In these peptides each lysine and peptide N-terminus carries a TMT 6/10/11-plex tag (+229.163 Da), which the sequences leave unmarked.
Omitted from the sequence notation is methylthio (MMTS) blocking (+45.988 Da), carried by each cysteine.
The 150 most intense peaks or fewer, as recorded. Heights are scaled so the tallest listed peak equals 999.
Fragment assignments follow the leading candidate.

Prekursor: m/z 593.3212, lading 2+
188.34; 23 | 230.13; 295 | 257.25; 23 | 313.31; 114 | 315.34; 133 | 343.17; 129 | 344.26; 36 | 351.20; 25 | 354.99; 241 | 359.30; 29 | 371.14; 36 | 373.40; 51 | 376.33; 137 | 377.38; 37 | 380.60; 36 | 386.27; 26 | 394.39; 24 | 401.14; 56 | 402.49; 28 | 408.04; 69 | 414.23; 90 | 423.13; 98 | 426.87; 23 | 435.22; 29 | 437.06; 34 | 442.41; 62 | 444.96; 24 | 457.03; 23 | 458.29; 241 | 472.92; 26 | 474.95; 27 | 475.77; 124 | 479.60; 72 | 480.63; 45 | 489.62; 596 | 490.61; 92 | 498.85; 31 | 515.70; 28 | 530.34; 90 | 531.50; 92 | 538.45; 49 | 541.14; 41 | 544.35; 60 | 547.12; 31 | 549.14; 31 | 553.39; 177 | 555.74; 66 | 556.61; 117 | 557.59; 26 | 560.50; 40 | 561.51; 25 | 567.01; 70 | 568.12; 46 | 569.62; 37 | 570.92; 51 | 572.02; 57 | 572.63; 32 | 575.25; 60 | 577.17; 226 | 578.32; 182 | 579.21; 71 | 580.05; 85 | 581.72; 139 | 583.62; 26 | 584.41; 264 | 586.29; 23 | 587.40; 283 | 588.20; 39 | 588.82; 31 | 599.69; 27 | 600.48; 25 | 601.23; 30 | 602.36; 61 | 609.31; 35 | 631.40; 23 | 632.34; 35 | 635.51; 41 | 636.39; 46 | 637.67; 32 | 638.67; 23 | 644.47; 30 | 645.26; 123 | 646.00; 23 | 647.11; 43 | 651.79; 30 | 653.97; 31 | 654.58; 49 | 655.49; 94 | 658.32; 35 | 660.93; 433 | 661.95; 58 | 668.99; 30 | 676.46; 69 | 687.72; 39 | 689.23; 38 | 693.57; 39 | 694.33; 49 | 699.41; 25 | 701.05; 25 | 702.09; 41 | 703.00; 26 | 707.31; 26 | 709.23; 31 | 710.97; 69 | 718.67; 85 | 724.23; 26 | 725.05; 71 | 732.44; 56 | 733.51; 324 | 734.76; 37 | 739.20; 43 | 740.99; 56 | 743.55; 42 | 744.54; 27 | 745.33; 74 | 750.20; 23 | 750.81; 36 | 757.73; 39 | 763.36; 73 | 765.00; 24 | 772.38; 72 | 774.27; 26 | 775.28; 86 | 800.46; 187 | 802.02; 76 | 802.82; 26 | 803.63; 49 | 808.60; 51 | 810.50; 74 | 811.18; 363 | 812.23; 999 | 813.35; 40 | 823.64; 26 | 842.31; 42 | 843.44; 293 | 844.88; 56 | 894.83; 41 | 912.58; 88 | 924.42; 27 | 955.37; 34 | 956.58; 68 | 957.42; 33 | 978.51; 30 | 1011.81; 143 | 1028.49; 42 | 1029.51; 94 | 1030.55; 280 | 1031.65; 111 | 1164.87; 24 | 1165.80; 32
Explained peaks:
| m/z | ion |
|---|---|
| 423.13 | y3 |
| 609.31 | y5 |
| 772.38 | y6 |
| 843.44 | y7 |
| 343.17 | b1 |
| 414.23 | b2 |
| 577.17 | b3 |
| 676.46 | b4 |
| 763.36 | b5 |
| 912.58 | b6 |
| 315.34 | a1 |
| 386.27 | a2 |
| 584.41 | prec-H2O++ |
Putative peptide: LAYVSCVR - 90%
Theoretical neutral mass: 1184.6249 Da
Precursor error: +2.5 ppm
Bonds covered: 6 of 7
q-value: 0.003
From protein: Patatin-like phospholipase domain-containing protein 6 (PNPLA6, Q8IY17)
Residues: 1203-1210
Taxon: Homo sapiens
Residues whose order the peaks leave open: V7-R8

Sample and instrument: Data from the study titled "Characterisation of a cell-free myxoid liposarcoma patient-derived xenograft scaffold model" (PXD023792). The sample analysed here came from Homo sapiens. The sample: material: decellularised tumour scaffold; clinical group: myxoid liposarcoma. Enzymatic digestion was performed using trypsin. The fragmentation method was CID, and the measurements were made on Orbitrap Fusion. The fragment scans are low resolution (about ±0.5 m/z).